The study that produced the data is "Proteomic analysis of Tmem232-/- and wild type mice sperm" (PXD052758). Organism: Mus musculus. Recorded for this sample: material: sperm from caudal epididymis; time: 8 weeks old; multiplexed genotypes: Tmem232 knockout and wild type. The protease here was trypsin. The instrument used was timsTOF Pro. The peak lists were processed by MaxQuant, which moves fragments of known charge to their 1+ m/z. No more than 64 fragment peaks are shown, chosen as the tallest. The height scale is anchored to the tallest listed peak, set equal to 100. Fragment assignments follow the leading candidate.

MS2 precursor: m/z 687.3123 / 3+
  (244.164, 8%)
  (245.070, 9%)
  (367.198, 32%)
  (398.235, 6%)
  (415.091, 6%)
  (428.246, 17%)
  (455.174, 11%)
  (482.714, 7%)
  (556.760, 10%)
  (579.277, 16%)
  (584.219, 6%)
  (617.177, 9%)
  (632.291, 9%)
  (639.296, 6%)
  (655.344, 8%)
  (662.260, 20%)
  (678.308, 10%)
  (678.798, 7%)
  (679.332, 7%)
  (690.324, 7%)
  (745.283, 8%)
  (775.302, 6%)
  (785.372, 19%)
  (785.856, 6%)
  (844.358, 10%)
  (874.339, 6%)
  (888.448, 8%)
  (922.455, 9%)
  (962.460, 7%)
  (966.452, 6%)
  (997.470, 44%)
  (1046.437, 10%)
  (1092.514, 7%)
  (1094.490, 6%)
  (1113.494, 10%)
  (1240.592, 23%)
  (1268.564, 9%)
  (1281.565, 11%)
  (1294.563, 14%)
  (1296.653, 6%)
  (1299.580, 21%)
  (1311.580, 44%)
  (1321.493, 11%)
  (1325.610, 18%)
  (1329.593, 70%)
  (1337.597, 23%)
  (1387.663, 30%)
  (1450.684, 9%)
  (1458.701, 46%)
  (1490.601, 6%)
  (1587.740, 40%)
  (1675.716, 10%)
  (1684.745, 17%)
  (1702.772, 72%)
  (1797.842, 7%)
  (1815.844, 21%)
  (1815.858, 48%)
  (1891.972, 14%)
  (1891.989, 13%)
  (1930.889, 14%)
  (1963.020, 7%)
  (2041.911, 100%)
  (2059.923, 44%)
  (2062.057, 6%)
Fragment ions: 367.198: y3 +YGK | 579.277: y5 +PD | 997.470: y8 +DRF | 556.760: y9++ +D | 1240.592: y10 +K | 1387.663: y11 +F | 1458.701: y12 +A | 1587.740: y13 +E | 1702.772: y14 +D | 1815.858: y15 +L | 1930.889: y16 +D | 1094.490: y9-H2O | 785.372: y13-H2O++ | 785.856: y13-NH3++ | 1684.745: y14-H2O | 1797.842: y15-H2O | 455.174: b4-H2O | 584.219: b5-H2O | 1046.437: b9-NH3 | 1675.716: b14-H2O | 2059.923: prec
Interpretation: EDLDEAFKDDRFPDYGK
Confidence: 99%
Formula: C91H130N22O33 | Mass error: -1.0 ppm | Bonds covered: 11 of 16 | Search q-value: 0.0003 | Protein match: Tensin-1 (Tns1, E9Q0S6) | Taxon: Mus musculus | Observed mass: 2058.915 Da